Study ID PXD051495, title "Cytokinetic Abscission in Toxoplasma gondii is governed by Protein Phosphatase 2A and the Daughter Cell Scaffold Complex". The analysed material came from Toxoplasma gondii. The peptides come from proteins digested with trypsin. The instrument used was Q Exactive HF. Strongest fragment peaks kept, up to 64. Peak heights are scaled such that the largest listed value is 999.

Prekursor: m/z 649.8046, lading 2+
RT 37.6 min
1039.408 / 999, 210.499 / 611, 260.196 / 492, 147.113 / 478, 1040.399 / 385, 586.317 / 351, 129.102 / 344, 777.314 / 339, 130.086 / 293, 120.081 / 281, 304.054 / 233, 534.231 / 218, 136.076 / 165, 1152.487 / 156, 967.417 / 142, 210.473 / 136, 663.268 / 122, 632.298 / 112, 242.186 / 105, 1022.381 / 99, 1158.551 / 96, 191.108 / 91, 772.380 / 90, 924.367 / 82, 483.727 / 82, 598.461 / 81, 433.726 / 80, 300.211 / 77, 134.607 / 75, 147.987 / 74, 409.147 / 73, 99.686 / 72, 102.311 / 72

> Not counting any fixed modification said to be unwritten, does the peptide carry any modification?
No modifications to list.

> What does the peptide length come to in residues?
The peptide has 10 residues.

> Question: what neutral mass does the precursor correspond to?
1297.595 Da [(m/z − 1.00728) × 2].

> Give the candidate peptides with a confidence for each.
1. RFDDENFDLK (prob. 99%)

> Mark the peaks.
120.081  imm. F
129.102  y1-18
130.086  y1-17
147.113  y1
242.186  y2-18
260.196  y2
534.231  b4
663.268  b5
777.314  b6
924.367  b7
1022.381  b8-17
1039.408  b8
1152.487  b9

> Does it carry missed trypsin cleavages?
Cleavage was missed after R1, for a total of 1.

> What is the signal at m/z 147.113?
m/z 147.113: y1, the last residue (K), charge 1+.

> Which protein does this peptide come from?
Peptidyl-prolyl cis-trans isomerase (TGME49_221210, S8F7V1), residues 96 to 105.